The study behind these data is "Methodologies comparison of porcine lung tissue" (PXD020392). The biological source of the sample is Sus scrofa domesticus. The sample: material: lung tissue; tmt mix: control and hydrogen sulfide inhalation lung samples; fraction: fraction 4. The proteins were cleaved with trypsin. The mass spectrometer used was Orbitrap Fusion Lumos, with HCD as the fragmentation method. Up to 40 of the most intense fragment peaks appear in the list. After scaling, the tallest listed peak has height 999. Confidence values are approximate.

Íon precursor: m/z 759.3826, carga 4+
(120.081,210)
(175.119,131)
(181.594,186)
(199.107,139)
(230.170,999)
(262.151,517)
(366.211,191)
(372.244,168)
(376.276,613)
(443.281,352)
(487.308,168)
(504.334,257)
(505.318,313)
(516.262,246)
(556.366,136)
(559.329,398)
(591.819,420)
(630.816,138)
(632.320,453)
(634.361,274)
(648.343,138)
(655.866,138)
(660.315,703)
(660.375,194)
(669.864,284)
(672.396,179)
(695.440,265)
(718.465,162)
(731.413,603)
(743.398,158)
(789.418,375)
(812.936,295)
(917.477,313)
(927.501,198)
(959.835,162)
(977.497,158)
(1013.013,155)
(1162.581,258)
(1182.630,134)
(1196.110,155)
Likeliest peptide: [TMT6plex]-TLDTEQTNQVIEQASGTEEPEEK[TMT6plex] [90%]
Mods: a TMT 6/10/11-plex tag on the N-terminus and a TMT 6/10/11-plex tag on K23
Chemical formula: C121[13C]8H210N30[15N]2O51
Mass error: -0.6 ppm
Explained intensity: 39%
Bond coverage: 8 of 22
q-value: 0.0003
Neutral mass: 3033.501 Da
Matched peaks: 230.17 [tag ion], 366.21 [y4++], 376.28 [y1+], 487.31 [y2-H2O+], 505.32 [y2+], 559.33 [b3+], 634.36 [y3+], 660.38 [b4+], 731.41 [y4+], 789.42 [b5+], 917.48 [b6+]